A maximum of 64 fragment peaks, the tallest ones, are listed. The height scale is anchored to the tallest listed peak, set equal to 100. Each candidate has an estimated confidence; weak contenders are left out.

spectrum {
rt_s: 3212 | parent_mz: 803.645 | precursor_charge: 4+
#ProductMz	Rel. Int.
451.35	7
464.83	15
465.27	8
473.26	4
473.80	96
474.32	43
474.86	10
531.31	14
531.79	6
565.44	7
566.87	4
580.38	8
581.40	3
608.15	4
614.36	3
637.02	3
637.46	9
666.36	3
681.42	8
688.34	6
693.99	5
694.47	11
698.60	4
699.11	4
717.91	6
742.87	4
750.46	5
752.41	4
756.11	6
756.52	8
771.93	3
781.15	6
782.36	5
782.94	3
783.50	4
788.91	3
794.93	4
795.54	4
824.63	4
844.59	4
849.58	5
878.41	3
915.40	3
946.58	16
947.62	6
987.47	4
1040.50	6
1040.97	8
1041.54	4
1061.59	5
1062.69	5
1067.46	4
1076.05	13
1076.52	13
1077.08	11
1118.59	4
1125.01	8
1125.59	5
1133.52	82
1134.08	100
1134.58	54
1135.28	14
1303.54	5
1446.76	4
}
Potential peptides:
1) NSGQNLEEDMGQSEQK(+304.21)ADPPATEK(+304.21) (99%)
Mods: a TMTpro tag on K16 and a TMTpro tag on K24; Molecular formula: C120[13C]14H217N33[15N]4O51S; Calculated mass: 3210.5596 Da; Backbone bonds with an ion: 12 of 23; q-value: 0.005; Taxon: Homo sapiens; Precursor neutral mass: 3210.551 Da
Annotation: y6++ 473.80, b18++ 1133.52, y6 946.58, y7++ 531.31, b17++ 1076.05, y12+++ 637.46, y3 681.42, b18-NH3++ or b18-H2O++ 1125.01, y2 580.38, y1 451.35, y6 isotope 947.62, b16++ 1040.50, y7 1061.59, b12 1303.54, y5 849.58, b10 1118.59, y4 752.41, b9 987.47, y2 isotope 581.40, b6 614.36

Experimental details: Species of origin: Homo sapiens. Sample conditions: material: cultured cells; mixed conditions: mesothelioma patient-derived cell lines 7T, 8T, 13T and healthy primary control cells. Proteolysis was carried out with trypsin. Fragment spectra were generated by CID and measured on Orbitrap Fusion Lumos. MS2 resolution: low (0.5 m/z tolerance).